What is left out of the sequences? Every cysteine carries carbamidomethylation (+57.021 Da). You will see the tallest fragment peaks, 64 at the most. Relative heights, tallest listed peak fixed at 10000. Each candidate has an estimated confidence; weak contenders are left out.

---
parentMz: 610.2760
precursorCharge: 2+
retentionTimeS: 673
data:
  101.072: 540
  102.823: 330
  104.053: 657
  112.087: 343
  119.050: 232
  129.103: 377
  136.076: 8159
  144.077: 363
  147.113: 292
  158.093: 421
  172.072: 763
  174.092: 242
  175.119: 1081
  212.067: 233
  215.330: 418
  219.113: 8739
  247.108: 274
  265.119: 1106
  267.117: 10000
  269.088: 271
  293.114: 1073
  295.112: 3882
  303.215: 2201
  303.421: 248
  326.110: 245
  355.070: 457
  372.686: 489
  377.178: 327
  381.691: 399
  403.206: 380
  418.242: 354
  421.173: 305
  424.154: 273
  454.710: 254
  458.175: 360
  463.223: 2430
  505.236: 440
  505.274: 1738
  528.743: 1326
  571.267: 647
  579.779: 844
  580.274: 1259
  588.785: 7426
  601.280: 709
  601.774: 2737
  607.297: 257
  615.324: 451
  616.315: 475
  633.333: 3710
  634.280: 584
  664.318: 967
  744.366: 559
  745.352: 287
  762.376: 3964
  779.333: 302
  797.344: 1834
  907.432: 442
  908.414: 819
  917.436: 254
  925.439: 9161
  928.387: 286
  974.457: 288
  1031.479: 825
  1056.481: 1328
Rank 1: YMYEQSDRK
Estimated confidence: 0.99
Modified residues: none
Molecular formula: C52H78N14O18S
Calculated mass: 1218.5339 Da
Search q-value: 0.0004
Residues the ladder does not order: none
Marked peaks: 267.117 a2, 925.439 y7, 136.076 imm. Y, 762.376 y6, 295.112 b2, 633.333 y5, 463.223 y7++, 303.215 y2, 505.274 y4, 1056.481 y8, 528.743 y8++, 265.119 int YE-CO, 293.114 int YE, 908.414 y7-NH3, 104.053 imm. M, 744.366 y6-H2O, 101.072 imm. Q, 372.686 y6-H2O++, 615.324 y5-H2O, 907.432 y7-H2O, 381.691 y6++, 129.103 y1-H2O, 458.175 b3, 418.242 y3, 112.087 imm. R-NH3, 421.173 int YEQ, 147.113 y1, 745.352 y6-NH3, 424.154 int MYE, 454.710 y7-NH3++

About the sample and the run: Material from Candidatus Nitrospira inopinata was analysed. Proteolysis was carried out with trypsin. Precursors were fragmented using HCD; instrument: Q Exactive HF.